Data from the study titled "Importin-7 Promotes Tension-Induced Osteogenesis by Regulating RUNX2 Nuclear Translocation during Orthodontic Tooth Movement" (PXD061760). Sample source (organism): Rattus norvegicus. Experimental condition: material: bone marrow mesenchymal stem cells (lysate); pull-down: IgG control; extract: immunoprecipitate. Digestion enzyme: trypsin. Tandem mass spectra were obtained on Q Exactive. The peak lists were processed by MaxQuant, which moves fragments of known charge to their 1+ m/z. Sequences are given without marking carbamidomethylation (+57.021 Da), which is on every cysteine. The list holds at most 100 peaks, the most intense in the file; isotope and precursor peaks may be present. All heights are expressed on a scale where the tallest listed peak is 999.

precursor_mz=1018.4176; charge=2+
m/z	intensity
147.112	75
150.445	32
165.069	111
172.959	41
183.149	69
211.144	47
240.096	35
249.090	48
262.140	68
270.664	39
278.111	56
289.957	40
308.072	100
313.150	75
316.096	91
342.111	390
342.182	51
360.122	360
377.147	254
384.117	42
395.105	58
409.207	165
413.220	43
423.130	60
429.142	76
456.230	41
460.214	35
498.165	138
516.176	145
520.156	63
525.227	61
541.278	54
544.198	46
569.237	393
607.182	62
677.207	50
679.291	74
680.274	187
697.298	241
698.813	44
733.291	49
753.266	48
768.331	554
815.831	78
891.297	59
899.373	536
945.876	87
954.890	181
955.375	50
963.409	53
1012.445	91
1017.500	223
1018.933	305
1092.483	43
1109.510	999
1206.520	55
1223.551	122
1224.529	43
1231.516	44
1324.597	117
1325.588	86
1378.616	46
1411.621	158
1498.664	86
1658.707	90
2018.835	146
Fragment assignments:
147.112 → y1
183.149 → PI-CO internal
211.144 → PI internal
249.090 → TM[Oxidation] internal
262.140 → y2
308.072 → M[Oxidation]C internal
313.150 → TNP internal
342.182 → PIM internal
360.122 → b3-H2O
395.105 → M[Oxidation]CS internal
409.207 → y3
413.220 → PIMA internal
423.130 → CFD internal
456.230 → NPIM internal
520.156 → b4-H2O
541.278 → PIMAQ internal
569.237 → y4
607.182 → b5-H2O
679.291 → y5-H2O
680.274 → y5-NH3
697.298 → y5
768.331 → y6
899.373 → y7
1092.483 → y9-NH3
1109.510 → y9
1206.520 → y10-NH3
1223.551 → y10
1324.597 → y11
1411.621 → y12
1498.664 → y13
1658.707 → y14
Top hit: ETM[Oxidation]CSSTNPIMAQCFDK
Chance of being right: 0.99
Not ruled out: none
Chemical formula: C81H130N22O31S4 | Monoisotopic mass: 2034.8155 Da | Mass error: +2.5 ppm | Matched intensity: 61% | Bonds covered: 13 of 16 | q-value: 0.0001 | Source protein: Unconventional myosin-Ic (Myo1c, Q63355) | Position in protein: 553-569 | Protein's organism: Rattus norvegicus